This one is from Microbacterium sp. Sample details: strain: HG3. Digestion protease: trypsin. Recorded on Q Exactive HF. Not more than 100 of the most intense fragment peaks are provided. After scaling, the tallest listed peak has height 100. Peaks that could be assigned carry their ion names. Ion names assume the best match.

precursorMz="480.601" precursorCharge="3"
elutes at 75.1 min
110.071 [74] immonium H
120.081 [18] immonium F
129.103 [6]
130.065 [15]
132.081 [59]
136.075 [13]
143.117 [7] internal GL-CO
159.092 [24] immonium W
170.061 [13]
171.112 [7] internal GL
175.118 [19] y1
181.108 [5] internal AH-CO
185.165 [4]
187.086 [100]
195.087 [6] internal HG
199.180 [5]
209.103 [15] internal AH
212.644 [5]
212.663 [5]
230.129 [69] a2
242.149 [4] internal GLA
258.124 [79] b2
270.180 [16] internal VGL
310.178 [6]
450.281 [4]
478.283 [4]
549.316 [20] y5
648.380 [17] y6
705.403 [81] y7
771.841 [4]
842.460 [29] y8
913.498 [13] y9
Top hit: AWVGLAHGVGGLFR
Conf.: firm
Alternative assignments: -
Elemental formula: C68H102N20O15
Monoisotopic mass: 1438.7834 Da
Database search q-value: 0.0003
Measured neutral mass: 1438.781 Da